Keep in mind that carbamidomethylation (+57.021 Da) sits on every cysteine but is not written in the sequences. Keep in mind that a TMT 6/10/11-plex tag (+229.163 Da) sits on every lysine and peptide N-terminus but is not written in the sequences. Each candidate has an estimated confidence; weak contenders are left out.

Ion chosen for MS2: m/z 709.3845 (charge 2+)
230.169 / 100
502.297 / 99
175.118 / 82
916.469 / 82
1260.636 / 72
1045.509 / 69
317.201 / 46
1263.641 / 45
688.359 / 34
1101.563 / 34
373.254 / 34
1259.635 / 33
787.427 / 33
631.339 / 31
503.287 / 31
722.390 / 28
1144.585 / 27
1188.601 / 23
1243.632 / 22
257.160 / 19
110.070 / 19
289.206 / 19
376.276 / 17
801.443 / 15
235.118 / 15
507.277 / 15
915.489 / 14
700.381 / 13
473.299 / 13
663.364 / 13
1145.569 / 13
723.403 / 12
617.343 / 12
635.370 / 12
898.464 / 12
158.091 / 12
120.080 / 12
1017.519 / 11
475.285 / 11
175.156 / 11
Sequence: SWQGLDEVVR - confident, 99%
Calculated mass: 1416.7564 Da; Share of listed intensity explained: 66%; Cleavages seen: 9 of 9; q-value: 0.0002; Precursor neutral mass: 1416.754 Da; Stretches of unproven order: none
Marked peaks:
mz,ion
230.169,whole tag
502.297,y4
175.118,y1
916.469,b6
1045.509,b7
317.201,b1
688.359,b4
1101.563,y9
373.254,y3
787.427,y7
631.339,b3
1144.585,b8
257.160,y2-NH3
289.206,a1
801.443,b5
915.489,y8
700.381,prec-H2O^2
898.464,b6-H2O
158.091,y1-NH3
1017.519,a7
475.285,a2

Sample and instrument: Organisms in this study: Homo sapiens and Mus musculus. Experimental condition: method: TMT isobaric labelling, high pH reversed-phase fractionation, nanoLC-MS/MS DDA; fraction: fraction 10. The digestion used trypsin. Peptides were fragmented with HCD.